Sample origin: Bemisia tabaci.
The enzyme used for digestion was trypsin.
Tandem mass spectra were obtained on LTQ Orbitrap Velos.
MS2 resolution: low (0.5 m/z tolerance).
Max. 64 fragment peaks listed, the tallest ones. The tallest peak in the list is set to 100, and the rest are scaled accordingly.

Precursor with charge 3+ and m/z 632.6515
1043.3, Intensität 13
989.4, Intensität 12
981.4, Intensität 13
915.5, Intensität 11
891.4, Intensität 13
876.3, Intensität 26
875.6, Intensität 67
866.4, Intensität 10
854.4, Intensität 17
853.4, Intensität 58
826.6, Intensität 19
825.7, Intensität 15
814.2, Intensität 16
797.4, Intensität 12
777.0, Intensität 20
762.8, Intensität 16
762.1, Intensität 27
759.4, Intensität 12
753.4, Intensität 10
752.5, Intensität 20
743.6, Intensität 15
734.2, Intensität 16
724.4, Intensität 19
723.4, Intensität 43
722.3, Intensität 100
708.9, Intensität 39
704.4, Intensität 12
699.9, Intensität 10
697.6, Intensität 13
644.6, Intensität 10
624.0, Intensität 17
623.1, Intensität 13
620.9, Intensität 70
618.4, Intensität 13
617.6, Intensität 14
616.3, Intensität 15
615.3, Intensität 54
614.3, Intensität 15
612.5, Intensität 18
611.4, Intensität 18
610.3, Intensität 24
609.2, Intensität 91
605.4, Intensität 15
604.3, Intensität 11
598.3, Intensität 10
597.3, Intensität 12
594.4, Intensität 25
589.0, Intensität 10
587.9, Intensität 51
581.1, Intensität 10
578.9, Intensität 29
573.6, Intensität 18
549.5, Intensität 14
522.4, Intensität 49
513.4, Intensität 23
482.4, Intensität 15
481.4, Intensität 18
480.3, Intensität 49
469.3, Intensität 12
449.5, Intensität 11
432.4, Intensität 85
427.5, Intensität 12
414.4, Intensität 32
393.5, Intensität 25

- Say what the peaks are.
  480.3 (y4); 609.2 (y5); 722.3 (y6); 853.4 (y7); 981.4 (y8); 594.4 (b6); 915.5 (b9); 522.4 (b10++); 587.9 (b11++); 644.6 (b12++); 752.5 (b14++); 875.6 (b16++); 704.4 (y6-H2O); 610.3 (y5 13C); 723.4 (y6 13C); 854.4 (y7 13C)

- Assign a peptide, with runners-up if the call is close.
  * VGKPVIC(mmts)ATQMLESM(ox)VK, probability 99%

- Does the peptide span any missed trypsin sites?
  No, none.

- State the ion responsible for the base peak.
  Ion y6 is the peak at m/z 722.3: the last 6 residues (LESMVK), charge 1+.

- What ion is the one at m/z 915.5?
  The annotation at m/z 915.5 is b9, which stands for the first 9 residues (VGKPVICAT), charge 1+.